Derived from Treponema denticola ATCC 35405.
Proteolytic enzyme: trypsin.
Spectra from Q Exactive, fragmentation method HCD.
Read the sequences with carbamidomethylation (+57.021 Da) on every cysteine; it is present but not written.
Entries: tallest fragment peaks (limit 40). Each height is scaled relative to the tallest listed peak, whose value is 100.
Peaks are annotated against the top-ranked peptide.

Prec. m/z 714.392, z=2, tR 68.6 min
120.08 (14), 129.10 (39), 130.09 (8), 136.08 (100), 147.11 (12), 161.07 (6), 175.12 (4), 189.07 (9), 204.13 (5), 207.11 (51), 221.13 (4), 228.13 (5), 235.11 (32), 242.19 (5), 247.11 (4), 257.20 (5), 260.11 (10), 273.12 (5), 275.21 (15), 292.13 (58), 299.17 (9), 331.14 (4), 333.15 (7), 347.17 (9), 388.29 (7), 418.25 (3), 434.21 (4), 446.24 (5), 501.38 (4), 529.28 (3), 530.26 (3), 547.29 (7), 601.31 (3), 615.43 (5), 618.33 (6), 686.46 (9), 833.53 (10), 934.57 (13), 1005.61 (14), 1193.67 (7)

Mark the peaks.
120.08 [F immonium], 129.10 [y1-H2O], 130.09 [y1-NH3], 136.08 [Y immonium], 147.11 [y1], 161.07 [internal GM-CO], 189.07 [internal GM], 207.11 [a2], 228.13 [internal NL], 235.11 [b2], 242.19 [internal IK], 257.20 [y2-H2O], 260.11 [internal AGM], 275.21 [y2], 292.13 [b3], 299.17 [internal ANL], 331.14 [internal AGMA], 333.15 [internal FAN], 388.29 [y3], 434.21 [internal TFAN], 446.24 [internal FANL], 501.38 [y4], 686.46 [y6], 833.53 [y7], 934.57 [y8], 1005.61 [y9], 1193.67 [y11]

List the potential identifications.
1. YAGMATFANLIKK, probability 99%